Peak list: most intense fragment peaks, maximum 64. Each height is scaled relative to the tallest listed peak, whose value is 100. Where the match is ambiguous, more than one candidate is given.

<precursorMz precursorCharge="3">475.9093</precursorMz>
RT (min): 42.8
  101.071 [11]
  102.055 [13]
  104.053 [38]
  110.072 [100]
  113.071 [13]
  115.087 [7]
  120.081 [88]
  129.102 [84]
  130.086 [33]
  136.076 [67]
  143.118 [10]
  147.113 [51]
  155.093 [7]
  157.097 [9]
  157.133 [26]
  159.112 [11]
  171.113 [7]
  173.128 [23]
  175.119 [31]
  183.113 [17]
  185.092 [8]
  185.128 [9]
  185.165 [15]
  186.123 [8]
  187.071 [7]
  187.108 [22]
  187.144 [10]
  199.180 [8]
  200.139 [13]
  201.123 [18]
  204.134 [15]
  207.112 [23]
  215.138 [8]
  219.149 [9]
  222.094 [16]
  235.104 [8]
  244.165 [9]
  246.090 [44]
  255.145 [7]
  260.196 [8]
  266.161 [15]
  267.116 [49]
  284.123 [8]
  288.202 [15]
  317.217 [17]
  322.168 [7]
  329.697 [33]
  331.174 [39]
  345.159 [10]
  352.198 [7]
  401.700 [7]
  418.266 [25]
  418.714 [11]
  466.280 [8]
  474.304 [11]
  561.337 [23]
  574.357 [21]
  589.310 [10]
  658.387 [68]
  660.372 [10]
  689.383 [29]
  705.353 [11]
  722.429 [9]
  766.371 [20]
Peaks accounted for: [(102.055, "imm. E"), (104.053, "imm. M"), (110.072, "imm. H"), (129.102, "y1-H2O+"), (130.086, "y1-NH3+"), (147.113, "y1+"), (159.112, "y3++"), (201.123, "y4-NH3++"), (260.196, "y2+"), (266.161, "b2+"), (284.123, "internal PGE"), (317.217, "y3+"), (418.266, "y4+"), (574.357, "y6+"), (689.383, "y7+")]
Assignment: HKPGEGMDGVTGLK (almost certain, 99%)
PTMs: none
Chemical formula: C60H100N18O20S
Calculated mass: 1424.7082 Da
Mass error: -1.5 ppm
Protein: DNA replication licensing factor Mcm6 (Mcm6, Q9V461)
Protein positions: 264-277
Species: Drosophila melanogaster
Order not fixed by the main ion series: H1-K2, P3-M7, G9-V10

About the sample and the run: Sample origin: Drosophila melanogaster. The peptides result from digestion with trypsin. Instrument: Q Exactive, HCD.